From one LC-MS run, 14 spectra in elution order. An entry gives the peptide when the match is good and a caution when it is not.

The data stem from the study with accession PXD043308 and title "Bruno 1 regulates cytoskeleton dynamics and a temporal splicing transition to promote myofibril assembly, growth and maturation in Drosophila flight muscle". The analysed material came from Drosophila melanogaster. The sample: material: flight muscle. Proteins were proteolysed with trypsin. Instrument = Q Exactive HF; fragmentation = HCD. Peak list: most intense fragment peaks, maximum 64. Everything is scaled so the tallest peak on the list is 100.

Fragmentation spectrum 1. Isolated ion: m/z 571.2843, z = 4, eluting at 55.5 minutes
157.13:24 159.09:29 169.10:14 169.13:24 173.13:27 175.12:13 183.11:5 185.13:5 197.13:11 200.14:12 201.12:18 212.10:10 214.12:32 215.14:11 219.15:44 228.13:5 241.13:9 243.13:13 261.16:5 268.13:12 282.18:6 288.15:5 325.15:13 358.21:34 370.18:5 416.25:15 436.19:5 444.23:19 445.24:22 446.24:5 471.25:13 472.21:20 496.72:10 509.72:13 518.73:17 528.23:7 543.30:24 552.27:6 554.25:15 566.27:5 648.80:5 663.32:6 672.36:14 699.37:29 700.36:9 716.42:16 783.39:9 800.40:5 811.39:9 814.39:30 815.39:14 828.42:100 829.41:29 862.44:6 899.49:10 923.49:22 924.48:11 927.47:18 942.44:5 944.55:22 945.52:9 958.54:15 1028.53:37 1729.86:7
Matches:
- FN[Deamidated]GGGHINHTIFWQNLSPNK (confidence 55%)
- FNGGGHIN[Deamidated]HTIFWQNLSPNK (confidence 30%)
The site of the modification is ambiguous.
Observed mass: 2281.108 Da
Assigned peaks, assuming the first:
- imm(W), 159.09
- y4-H2O 2+, 214.12
- y2, 261.16
- y3, 358.21
- y4, 445.24
- b10-H2O 2+, 509.72
- b10 2+, 518.73
- b11-H2O 2+, 566.27
- b12 2+, 648.80
- y6, 672.36
- y7-NH3, 783.39

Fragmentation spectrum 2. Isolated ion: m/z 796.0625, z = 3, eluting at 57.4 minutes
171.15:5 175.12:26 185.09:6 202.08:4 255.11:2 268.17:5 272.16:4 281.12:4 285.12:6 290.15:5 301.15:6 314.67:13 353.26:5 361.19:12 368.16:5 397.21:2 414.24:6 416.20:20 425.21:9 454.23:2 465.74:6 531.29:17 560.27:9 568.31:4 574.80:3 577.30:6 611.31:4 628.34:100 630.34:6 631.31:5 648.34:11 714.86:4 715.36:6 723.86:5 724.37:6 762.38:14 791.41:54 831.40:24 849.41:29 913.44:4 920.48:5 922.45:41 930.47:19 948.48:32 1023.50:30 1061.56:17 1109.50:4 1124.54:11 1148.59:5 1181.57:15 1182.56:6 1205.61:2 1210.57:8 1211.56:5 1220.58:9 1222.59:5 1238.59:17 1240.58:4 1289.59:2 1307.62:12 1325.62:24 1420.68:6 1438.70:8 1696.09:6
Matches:
- [Carbamidomethyl]-KDLYANSVLSGGTTMYPGIADR (confidence 45%)
- K[Carbamidomethyl]DLYANSVLSGGTTMYPGIADR (confidence 25%)
The site of the modification is ambiguous.
Observed mass: 2385.166 Da
Assigned peaks, assuming the first:
- y1, 175.12
- internal-NS, 202.08
- internal-PGI, 268.17
- y2, 290.15
- b2, 301.15
- y6 2+, 314.67
- y3, 361.19
- b3-NH3, 397.21
- b3, 414.24
- b7-H2O 2+, 416.20
- b7 2+, 425.21
- internal-PGIAD, 454.23
- b8-H2O 2+, 465.74
- y5, 531.29
- b4-NH3, 560.27
- b10 2+, 574.80
- b4, 577.30
- y6-NH3, 611.31
- y6, 628.34
- b5-NH3, 631.31
- b5, 648.34
- b14-H2O 2+, 723.86
- b14-NH3 2+, 724.37
- b6, 762.38
- y7, 791.41
- b7-H2O, 831.40
- b7, 849.41
- a8, 920.48
- y8, 922.45
- b8-H2O, 930.47
- b8, 948.48
- y9, 1023.50
- b9, 1061.56
- y10, 1124.54
- b10, 1148.59
- y11, 1181.57
- b11, 1205.61
- y12-H2O, 1220.58
- y12, 1238.59
- y13-H2O, 1307.62
- y13, 1325.62
- y14-H2O, 1420.68
- y14, 1438.70

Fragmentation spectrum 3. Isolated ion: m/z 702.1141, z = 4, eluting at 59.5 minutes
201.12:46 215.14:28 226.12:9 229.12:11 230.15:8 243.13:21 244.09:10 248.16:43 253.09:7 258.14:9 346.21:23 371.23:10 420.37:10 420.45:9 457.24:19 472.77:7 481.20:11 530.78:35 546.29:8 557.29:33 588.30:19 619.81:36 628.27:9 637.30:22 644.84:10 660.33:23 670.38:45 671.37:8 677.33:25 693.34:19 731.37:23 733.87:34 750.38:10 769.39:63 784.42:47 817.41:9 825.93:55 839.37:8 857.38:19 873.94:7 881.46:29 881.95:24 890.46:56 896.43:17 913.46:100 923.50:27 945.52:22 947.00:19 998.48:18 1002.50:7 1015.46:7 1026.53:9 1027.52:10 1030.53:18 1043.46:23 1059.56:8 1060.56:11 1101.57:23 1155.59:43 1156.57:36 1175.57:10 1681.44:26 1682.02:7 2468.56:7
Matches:
- KLEADINELEIALDHANK[Carbamidomethyl]ANAEAQK (confidence 70%)
Observed mass: 2804.427 Da
Assigned peaks:
- internal-DI-CO, 201.12
- internal-LE-CO, 215.14
- internal-DI, 229.12
- internal-LE, 243.13
- internal-NE, 244.09
- internal-DH, 253.09
- y2-NH3, 258.14
- y3, 346.21
- b3, 371.23
- b8 2+, 457.24
- y5, 546.29
- b5, 557.29
- y11 2+, 619.81
- y6, 660.33
- b6, 670.38
- y12 2+, 677.33
- y7, 731.37
- y13 2+, 733.87
- y20 3+, 750.38
- y14 2+, 769.39
- b7, 784.42
- y15-NH3 2+, 817.41
- y15 2+, 825.93
- y16-H2O 2+, 881.46
- y16-NH3 2+, 881.95
- y16 2+, 890.46
- b8-NH3, 896.43
- b8, 913.46
- y17 2+, 947.00
- y18-H2O 2+, 1002.50
- b9, 1026.53
- y9, 1030.53
- y10, 1101.57
- b10, 1155.59

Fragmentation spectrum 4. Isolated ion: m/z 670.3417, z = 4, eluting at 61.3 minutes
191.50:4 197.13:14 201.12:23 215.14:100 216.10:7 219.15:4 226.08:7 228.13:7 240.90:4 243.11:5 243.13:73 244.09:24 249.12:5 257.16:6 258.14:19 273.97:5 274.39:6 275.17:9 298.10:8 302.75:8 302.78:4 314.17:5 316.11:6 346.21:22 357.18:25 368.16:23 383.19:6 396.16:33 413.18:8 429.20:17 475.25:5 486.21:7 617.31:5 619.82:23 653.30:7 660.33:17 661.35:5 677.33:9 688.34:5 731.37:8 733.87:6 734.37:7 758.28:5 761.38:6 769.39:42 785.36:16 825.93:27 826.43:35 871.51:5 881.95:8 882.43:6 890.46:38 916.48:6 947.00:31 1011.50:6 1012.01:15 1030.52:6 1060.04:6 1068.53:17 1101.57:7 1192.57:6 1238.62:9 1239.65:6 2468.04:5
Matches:
- LEADINELEIALDHANK[Carboxymethyl]ANAEAQK (confidence 70%)
Observed mass: 2677.338 Da
Assigned peaks:
- a2, 215.14
- internal-NE-CO, 216.10
- internal-NE-H2O, 226.08
- internal-IN, 228.13
- b2, 243.13
- internal-NE, 244.09
- y2-H2O, 257.16
- y2-NH3, 258.14
- y2, 275.17
- b3, 314.17
- y3, 346.21
- internal-INE, 357.18
- b4, 429.20
- y4, 475.25
- y6, 660.33
- y7, 731.37
- y13 2+, 734.37
- y14-NH3 2+, 761.38
- b7, 785.36
- y15 2+, 826.43
- y16-H2O 2+, 881.95
- y16-NH3 2+, 882.43
- y18 2+, 1012.01
- y19-H2O 2+, 1060.04

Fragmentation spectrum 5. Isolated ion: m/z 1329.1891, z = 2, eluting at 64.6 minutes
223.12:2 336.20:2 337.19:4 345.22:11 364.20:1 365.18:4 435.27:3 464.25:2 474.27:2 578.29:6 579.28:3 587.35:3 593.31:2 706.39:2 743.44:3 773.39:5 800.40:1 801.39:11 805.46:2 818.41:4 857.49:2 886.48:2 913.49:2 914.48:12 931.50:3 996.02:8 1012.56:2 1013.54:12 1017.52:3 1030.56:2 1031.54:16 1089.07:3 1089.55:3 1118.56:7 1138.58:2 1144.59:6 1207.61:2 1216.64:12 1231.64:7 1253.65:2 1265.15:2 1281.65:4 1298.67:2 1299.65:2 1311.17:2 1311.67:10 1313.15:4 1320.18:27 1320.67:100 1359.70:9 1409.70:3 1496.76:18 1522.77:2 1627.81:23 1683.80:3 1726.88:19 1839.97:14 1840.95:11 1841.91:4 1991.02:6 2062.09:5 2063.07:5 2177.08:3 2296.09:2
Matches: no peptide assigned
Observed mass: 2656.364 Da

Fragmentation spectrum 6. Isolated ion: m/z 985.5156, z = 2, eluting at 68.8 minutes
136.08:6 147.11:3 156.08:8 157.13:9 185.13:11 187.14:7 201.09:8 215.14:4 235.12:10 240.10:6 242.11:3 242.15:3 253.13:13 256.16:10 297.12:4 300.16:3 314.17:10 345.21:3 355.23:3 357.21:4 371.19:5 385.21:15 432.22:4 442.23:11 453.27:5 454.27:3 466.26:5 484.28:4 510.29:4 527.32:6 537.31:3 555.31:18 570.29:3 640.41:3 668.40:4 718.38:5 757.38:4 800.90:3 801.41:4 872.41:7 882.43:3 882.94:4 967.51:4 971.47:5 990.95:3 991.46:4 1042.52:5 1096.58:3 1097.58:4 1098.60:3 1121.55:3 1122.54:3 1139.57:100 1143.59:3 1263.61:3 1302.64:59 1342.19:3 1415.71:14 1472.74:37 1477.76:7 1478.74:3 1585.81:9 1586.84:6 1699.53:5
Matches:
- AIAELGIYPAVDPLDS[Dehydrated]TSR (confidence 20%)
- AIAELGIYPAVDPLDSTS[Dehydrated]R (confidence 20%)
- AIAELGIYPAVDPLD[Dehydrated]STSR (confidence 20%)
- AIAELGIYPAVD[Dehydrated]PLDSTSR (confidence 15%)
The site of the modification is ambiguous.
Observed mass: 1969.017 Da
Assigned peaks, assuming the first:
- imm(Y), 136.08
- a2, 157.13
- b2, 185.13
- internal-AE, 201.09
- b3, 256.16
- internal-ELG, 300.16
- a4, 357.21
- internal-AELG, 371.19
- b4, 385.21
- y4, 432.22
- a6, 527.32
- b6-H2O, 537.31
- b6, 555.31
- y11 2+, 570.29
- a7, 640.41
- b7, 668.40
- y7, 757.38
- y8, 872.41
- y9, 971.47
- y10, 1042.52
- y11-H2O, 1121.55
- y11-NH3, 1122.54
- y11, 1139.57
- y12, 1302.64
- y13, 1415.71
- y14, 1472.74
- y15, 1585.81

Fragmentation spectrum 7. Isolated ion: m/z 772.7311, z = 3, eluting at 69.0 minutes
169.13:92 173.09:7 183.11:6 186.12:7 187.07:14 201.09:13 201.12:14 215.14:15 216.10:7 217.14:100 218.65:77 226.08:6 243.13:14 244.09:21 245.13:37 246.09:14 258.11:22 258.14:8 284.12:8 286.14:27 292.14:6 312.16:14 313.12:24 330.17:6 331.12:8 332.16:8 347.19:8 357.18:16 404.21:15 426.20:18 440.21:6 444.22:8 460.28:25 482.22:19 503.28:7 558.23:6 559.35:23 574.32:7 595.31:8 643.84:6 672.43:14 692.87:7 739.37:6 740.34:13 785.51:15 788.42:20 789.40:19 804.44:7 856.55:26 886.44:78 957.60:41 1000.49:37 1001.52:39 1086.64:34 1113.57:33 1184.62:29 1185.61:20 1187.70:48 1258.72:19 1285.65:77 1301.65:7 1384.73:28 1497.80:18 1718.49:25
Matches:
- IMNESLMLVTALNPH[Carbamidomethyl]IGYDK (confidence 85%)
Observed mass: 2315.171 Da
Order not shown by the fragments: I1-M2, N3-M7, G17-K20
Assigned peaks:
- a2, 217.14
- b2, 245.13
- internal-ESL-H2O, 312.16
- internal-NES-H2O, 313.12
- internal-ESL, 330.17
- internal-NES, 331.12
- internal-SLM, 332.16
- y4, 482.22
- b5-NH3, 558.23
- y5, 595.31
- y12 2+, 692.87
- internal-PH[Carbamidomethyl]IGYD, 740.34
- y6, 789.40
- y7, 886.44
- y8, 1000.49
- y9, 1113.57
- y10, 1184.62
- b11-H2O, 1185.61
- y11, 1285.65
- y12, 1384.73
- y13, 1497.80

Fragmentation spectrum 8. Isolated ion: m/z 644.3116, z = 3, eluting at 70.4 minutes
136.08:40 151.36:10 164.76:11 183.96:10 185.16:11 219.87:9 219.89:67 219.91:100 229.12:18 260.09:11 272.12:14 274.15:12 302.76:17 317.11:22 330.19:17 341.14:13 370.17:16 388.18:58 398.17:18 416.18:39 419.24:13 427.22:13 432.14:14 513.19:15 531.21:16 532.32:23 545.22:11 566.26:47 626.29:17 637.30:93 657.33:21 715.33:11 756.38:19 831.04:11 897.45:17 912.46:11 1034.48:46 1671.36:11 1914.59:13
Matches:
- DLNK[Carbamidomethyl]EVYDFLASTC[Carbamidomethyl]AK (confidence 35%)
- DLNKE[Carbamidomethyl]VYDFLASTC[Carbamidomethyl]AK (confidence 5%)
The site of the modification is ambiguous.
Observed mass: 1929.913 Da
Assigned peaks, assuming the first:
- imm(Y), 136.08
- b2, 229.12
- y5, 566.26
- y6, 637.30
- b5, 657.33
- b6, 756.38
- y8, 897.45
- b8, 1034.48

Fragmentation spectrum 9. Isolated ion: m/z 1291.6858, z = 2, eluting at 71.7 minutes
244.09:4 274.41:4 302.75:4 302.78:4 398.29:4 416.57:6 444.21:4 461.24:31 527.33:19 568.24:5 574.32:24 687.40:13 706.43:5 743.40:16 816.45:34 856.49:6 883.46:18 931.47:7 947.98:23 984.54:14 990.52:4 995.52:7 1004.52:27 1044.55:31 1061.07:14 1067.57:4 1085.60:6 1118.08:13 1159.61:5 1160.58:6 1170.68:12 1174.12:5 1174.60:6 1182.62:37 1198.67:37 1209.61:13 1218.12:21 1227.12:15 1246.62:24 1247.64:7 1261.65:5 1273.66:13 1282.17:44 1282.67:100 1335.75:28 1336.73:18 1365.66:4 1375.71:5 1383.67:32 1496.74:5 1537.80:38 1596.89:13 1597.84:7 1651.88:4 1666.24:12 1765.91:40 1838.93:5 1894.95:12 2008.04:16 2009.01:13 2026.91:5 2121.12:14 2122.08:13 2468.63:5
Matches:
- RKLESELQTLHSDLDELLNEAK selected as M+1 (confidence 99%)
Observed mass: 2581.357 Da (M+1 peak)
Order not shown by the fragments: R1-L3, S5-E6, S12-D13
Assigned peaks:
- b3, 398.29
- y4-NH3, 444.21
- y4, 461.24
- b4, 527.33
- y5, 574.32
- y6, 687.40
- b6, 743.40
- y7, 816.45
- b7, 856.49
- b15 2+, 883.46
- y8, 931.47
- b16 2+, 947.98
- b8, 984.54
- b17-H2O 2+, 995.52
- b17 2+, 1004.52
- y9, 1044.55
- b18 2+, 1061.07
- b9-H2O, 1067.57
- b9, 1085.60
- b19 2+, 1118.08
- a10, 1170.68
- b20 2+, 1182.62
- b10, 1198.67
- b21-NH3 2+, 1209.61
- b21 2+, 1218.12
- y11, 1246.62
- precursor-H2O 2+, 1282.17
- precursor-NH3 2+, 1282.67
- b11, 1335.75
- y12-H2O, 1365.66
- y12, 1383.67
- y13, 1496.74
- b13, 1537.80
- b15, 1765.91
- y16, 1838.93
- b16, 1894.95
- b17, 2008.04
- b18, 2121.12

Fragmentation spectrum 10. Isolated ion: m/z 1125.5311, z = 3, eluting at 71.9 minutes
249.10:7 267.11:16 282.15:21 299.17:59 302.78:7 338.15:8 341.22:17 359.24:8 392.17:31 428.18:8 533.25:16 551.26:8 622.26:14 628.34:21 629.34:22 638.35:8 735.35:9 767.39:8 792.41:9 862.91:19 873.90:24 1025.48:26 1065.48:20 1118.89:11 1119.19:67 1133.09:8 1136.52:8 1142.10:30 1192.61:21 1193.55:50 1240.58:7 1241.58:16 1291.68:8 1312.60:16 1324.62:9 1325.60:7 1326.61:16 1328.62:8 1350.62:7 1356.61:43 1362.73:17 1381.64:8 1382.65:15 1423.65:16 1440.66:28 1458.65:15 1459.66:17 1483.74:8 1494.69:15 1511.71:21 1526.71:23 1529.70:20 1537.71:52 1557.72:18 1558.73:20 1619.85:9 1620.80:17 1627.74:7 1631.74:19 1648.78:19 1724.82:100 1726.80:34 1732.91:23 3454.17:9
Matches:
- QGLPSQDLEFVQFHPTGIYGAGC[Carbamidomethyl]LITEGC[Carbamidomethyl]R plus an aluminium ion in place of three protons (+23.958 Da), site not determined (confidence 40%)
Observed mass: 3373.571 Da
Assigned peaks:
- b3-NH3, 282.15
- b3, 299.17
- y3, 392.17
- y9 2+, 533.25
- y5, 622.26
- y6, 735.35
- y16 2+, 862.91
- y9, 1065.48
- y10, 1136.52
- y11, 1193.55
- y12, 1356.61
- y24 2+, 1382.65
- b28-H2O 2+, 1511.71
- y14, 1526.71
- y27-H2O 2+, 1529.70
- y15, 1627.74
- y16, 1724.82

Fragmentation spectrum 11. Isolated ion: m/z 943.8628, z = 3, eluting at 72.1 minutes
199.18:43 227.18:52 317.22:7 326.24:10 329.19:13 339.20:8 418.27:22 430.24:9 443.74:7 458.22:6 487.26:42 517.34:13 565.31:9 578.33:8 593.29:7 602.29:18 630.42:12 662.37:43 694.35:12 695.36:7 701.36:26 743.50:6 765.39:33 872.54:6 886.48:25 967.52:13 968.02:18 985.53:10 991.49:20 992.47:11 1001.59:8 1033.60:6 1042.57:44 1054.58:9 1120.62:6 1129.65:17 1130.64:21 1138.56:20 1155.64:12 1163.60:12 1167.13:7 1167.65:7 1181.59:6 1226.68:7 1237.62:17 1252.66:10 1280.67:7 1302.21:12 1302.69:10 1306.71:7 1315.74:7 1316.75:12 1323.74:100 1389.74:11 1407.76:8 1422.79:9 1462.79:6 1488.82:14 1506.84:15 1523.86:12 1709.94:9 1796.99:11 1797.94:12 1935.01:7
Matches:
- ILVTAADVIHSWTVPALGVK[Carbamidomethyl]VDGTPGR (confidence 90%)
Observed mass: 2828.567 Da
Order not shown by the fragments: T4-I9, P25-R27
Assigned peaks:
- a2, 199.18
- b2, 227.18
- b3, 326.24
- y3, 329.19
- internal-PALG, 339.20
- y4, 430.24
- y8 2+, 443.74
- y5, 487.26
- y11 2+, 578.33
- y6, 602.29
- y13 2+, 662.37
- y7, 701.36
- y8, 886.48
- y18 2+, 967.52
- y18 2+ iso1, 968.02
- y9, 985.53
- b10, 1033.60
- y10, 1042.57
- b11, 1120.62
- y11, 1155.64
- y12, 1226.68
- y24 2+, 1252.66
- y25 2+, 1302.21
- b12, 1306.71
- y13, 1323.74
- b13-H2O, 1389.74
- b13, 1407.76
- y14, 1422.79
- b14-H2O, 1488.82
- b14, 1506.84
- y15, 1523.86
- y16, 1709.94
- y17, 1796.99

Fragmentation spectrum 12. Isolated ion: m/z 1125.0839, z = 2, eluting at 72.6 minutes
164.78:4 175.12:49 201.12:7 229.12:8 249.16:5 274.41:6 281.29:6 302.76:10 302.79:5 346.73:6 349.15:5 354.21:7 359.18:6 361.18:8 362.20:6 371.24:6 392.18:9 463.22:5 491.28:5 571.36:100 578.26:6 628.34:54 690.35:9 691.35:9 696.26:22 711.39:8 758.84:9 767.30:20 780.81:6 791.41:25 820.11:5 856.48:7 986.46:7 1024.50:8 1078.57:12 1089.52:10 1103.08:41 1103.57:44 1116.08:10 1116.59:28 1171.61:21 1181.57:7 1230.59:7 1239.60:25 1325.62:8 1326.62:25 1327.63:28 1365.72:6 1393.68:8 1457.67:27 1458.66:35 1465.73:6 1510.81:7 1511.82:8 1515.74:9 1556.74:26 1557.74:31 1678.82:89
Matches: unassigned
Observed mass: 2248.153 Da

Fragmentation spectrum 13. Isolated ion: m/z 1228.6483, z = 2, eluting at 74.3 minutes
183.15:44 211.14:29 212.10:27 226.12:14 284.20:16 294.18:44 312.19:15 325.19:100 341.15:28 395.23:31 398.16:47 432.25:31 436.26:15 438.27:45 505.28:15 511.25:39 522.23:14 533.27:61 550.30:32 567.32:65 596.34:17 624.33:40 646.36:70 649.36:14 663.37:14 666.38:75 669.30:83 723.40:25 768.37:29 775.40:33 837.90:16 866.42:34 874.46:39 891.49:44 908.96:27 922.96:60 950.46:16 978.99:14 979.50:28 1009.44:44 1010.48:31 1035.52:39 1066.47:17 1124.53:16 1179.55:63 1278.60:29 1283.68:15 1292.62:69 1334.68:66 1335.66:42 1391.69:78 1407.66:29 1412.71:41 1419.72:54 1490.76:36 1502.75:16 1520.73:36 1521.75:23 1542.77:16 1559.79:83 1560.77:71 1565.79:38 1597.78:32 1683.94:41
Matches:
- GPAPLNLEVPTH[Carbamidomethyl]EFPNEGLLVVG (confidence 70%)
Observed mass: 2455.282 Da
Assigned peaks:
- b3, 226.12
- internal-GLL, 284.20
- internal-PLN, 325.19
- internal-PNE, 341.15
- internal-PNEG, 398.16
- b5, 436.26
- internal-PLNL, 438.27
- internal-PNEGL, 511.25
- internal-PTH[Carbamidomethyl]E, 522.23
- b6-NH3, 533.27
- b6, 550.30
- internal-PLNLE, 567.32
- internal-PNEGLL, 624.33
- b7-NH3, 646.36
- internal-PLNLEV, 666.38
- internal-PTH[Carbamidomethyl]EF, 669.30
- b8-NH3, 775.40
- b9-NH3, 874.46
- b9, 891.49
- b17 2+, 950.46
- b18 2+, 978.99
- b18 2+ iso1, 979.50
- b19 2+, 1035.52
- b12, 1283.68
- b13, 1412.71
- b14-NH3, 1542.77
- b14, 1559.79
- y14, 1565.79

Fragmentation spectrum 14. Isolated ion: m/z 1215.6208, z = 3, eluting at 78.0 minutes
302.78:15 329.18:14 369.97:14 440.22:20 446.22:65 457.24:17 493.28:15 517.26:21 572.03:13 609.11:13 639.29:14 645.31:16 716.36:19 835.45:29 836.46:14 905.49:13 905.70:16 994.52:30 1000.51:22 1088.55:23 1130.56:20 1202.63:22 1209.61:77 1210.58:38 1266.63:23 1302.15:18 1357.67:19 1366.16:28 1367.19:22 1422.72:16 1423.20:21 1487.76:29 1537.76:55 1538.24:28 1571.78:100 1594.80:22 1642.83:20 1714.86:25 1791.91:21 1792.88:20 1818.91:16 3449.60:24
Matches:
- QSLQLTELQAHYEDVQRQLQATLDQYAVAQR selected as M+1 (confidence 90%)
Observed mass: 3643.841 Da (M+1 peak)
Order not shown by the fragments: Q1-S2, T6-E7, H11-D14, V15-D24, Q25-R31
Assigned peaks:
- b3, 329.18
- b4-NH3, 440.22
- b4, 457.24
- y7, 835.45
- y17 2+, 994.52
- precursor-NH3 3+, 1209.61
- y21 2+, 1266.63
- y22 2+, 1302.15
- y23-NH3 2+, 1357.67
- y23 2+, 1366.16
- y24 2+, 1422.72
- y26 2+, 1537.76
- y29 2+, 1714.86